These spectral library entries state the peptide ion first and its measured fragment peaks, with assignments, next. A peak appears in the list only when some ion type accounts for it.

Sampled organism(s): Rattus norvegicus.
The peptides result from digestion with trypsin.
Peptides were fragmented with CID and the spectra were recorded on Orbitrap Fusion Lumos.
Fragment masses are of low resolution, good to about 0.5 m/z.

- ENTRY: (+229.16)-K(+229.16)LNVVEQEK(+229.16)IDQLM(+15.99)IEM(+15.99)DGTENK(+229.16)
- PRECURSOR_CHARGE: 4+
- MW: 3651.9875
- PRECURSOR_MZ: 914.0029
m/z RA ion
376.3 1589 y1
490.4 4053 y2
491.4 809 y2 13C
619.4 3840 y3
662.2 6216 b11 3+
720.5 1999 y4
742.7 3597 b13 3+
777.5 3794 y5
778.4 1300 y5 13C
791.7 9999 b14 3+
829.3 5460 b15 3+
872.3 9787 b16 3+
874.5 1255 y6-H2O
878.5 3559 b9 2+
892.6 4831 y6
935.2 2418 b10 2+
959.7 7800 b18 3+
992.8 5159 b11 2+
1012.5 5504 b20 3+ or b5
1039.5 2644 y7
1040.6 916 y7 13C
1055.6 6566 b21 3+
1056.8 3358 b12 2+
1113.4 4469 b13 2+
1168.6 2150 y8
1187.0 3254 b14 2+
1243.5 4783 b15 2+
1281.6 905 y9
1308.0 2648 b16 2+
$$$$
Conf.: 99%